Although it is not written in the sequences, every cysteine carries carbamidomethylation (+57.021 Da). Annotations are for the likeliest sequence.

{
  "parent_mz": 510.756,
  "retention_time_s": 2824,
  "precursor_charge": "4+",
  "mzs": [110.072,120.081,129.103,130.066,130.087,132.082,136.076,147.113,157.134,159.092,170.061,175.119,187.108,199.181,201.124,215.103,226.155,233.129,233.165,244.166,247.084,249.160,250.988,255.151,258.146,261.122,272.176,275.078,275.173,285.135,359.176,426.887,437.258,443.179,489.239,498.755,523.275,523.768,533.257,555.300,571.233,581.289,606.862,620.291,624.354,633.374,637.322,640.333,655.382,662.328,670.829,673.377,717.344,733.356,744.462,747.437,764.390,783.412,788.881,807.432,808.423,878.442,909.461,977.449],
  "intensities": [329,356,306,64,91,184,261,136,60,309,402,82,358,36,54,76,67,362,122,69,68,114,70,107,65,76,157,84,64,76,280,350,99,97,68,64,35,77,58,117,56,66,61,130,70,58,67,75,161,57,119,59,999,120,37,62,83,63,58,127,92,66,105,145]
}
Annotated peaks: 147.113 y1 | 275.173 y2 | 533.257 y4 | 620.291 y5 | 717.344 y6 | 359.176 y6^2+ | 977.449 y8 | 489.239 y8^2+ | 733.356 y12^2+ | 129.103 y1-18 | 130.087 y1-17 | 258.146 y2-17 | 788.881 y13-17^2+ | 807.432 b6-18 | 808.423 b6-17 | 909.461 b7-17 | 523.275 b8-18^2+ | 523.768 b8-17^2+ | 272.176 a2 | 233.129 int. PY-28 | 261.122 int. PY | 443.179 int. PSEE | 571.233 int. PSEEQ | 110.072 imm(H) | 120.081 imm(F) | 136.076 imm(Y) | 159.092 imm(W)
Assignment: WLFQHLTHPYPSEEQK
Confidence: 0.90
Calculated mass: 2038.9901 Da

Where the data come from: The sample was sourced from Homo sapiens. Fragmentation mode: HCD.